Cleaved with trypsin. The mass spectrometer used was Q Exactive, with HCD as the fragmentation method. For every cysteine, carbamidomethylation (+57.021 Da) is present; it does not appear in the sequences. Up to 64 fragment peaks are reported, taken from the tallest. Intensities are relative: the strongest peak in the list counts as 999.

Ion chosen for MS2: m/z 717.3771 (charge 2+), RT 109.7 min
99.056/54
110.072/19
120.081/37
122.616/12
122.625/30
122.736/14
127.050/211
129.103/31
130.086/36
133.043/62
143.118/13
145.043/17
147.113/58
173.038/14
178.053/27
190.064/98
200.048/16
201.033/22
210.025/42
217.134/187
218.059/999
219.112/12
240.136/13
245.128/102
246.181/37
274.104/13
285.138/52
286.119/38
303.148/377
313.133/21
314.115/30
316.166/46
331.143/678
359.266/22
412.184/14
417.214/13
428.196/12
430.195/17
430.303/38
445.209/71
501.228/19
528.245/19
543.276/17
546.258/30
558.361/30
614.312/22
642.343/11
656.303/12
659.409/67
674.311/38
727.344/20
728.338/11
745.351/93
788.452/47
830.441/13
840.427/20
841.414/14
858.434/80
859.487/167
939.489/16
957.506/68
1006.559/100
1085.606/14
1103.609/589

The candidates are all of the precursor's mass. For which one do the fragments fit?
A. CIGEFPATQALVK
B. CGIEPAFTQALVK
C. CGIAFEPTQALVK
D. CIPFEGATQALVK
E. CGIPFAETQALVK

Choose E, CGIPFAETQALVK.

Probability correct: 99%
Ion assignments: b2+ 218.059, b3+ 331.143, y10+ 1103.609, a3+ 303.148, internal PF-CO 217.134, y8+ 859.487, internal PF 245.128, y9+ 1006.559, a2+ 190.064, internal PFAE 445.209, y6+ 659.409, a1+ 133.043, y1+ 147.113, y7+ 788.452, internal PFA 316.166, y4+ 430.303, internal PFAETQ 674.311, immonium F 120.081, y2+ 246.181, y1-NH3+ 130.086, y1-H2O+ 129.103, internal PFAET 546.258, y5+ 558.361, y3+ 359.266, b3-H2O+ 313.133, internal AETQ 430.195, b2-H2O+ 200.048, y10-H2O+ 1085.606, b4+ 428.196, internal FA 219.112